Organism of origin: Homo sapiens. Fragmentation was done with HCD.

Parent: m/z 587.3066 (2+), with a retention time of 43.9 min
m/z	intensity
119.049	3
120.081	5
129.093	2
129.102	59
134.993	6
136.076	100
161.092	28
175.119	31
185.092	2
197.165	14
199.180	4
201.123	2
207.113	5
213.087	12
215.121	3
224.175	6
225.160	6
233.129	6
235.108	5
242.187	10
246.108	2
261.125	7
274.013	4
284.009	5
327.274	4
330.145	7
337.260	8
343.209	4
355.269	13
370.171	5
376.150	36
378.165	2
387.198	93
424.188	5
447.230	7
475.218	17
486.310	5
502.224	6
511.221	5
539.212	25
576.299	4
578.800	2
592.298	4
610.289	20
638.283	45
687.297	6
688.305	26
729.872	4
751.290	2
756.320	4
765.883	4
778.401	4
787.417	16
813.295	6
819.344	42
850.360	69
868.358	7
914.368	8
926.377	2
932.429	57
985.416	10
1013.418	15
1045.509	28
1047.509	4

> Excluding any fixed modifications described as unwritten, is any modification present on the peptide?
Modifications to report: none.

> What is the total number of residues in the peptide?
Number of residues: 9.

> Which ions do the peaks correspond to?
y1 (175.119), y3 (387.198), y4 (502.224), y5 (688.305), y6 (819.344), y7 (932.429), y8 (1045.509), b2 (242.187), b3 (355.269), b4 (486.310), b6 (787.417), y3-NH3 (370.171), b2-H2O (224.175), b2-NH3 (225.160), b3-H2O (337.260), a3 (327.274), prec-NH3^2+ (578.800)

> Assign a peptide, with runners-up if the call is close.
KLIMWDPDR
Confidence in the match: 99%
Competing matches: none close